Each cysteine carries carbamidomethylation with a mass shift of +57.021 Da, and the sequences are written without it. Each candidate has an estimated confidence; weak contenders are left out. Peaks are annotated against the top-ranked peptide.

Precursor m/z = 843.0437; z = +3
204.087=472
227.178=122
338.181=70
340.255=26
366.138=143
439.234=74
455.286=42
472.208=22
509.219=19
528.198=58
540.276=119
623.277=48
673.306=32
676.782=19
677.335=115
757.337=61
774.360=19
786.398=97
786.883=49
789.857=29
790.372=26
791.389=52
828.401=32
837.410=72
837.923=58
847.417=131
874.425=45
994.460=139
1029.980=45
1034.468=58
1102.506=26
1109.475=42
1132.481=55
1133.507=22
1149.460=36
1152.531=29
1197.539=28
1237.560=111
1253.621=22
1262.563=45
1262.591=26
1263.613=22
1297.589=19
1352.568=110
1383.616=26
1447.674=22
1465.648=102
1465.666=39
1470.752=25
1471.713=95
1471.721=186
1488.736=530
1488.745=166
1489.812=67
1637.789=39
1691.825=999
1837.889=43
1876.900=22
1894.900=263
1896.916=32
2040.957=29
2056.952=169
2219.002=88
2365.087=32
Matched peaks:
  338.18 y2 +YR
  439.23 y3 +T
  540.28 y4 +T
  677.34 y5 +H
  791.39 y6 +N
  1034.47 y8 +QD
  1262.56 y10 +LD
  227.18 b2 +LL
  340.26 b3 +L
  455.29 b4 +D
  774.36 y6-17
  509.22 y8-17^2+
  1132.48 y9-17
  623.28 y10-17^2+
  1297.59 b11-17
  204.09 HexNAc oxonium
  366.14 HexHexNAc oxonium
  528.20 Hex2HexNAc oxonium
  1488.75 Y0
  1691.83 Y1
  1837.89 Y1+Fuc
  1894.90 Y2
  2040.96 Y2+Fuc
  2056.95 Y3
  2219.00 Y4
Shortlist:
* LLLDQDN[Glycan:HexNAc2Hex3Fuc1]HTTYR (fairly high)
Theoretical neutral mass: 2526.1120 Da
Cleavages seen: 8 of 11

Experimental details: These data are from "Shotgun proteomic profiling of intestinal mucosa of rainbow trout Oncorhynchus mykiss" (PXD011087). Sample from Oncorhynchus mykiss. Sample details: material: posterior intestinal mucosa; treatment: Yersinia ruckeri biotype 2 (A7959-11) bath exposure; time: 3 days post exposure; extract: FASP tryptic digest. Protein cleavage by trypsin. The data come from TripleTOF 5600.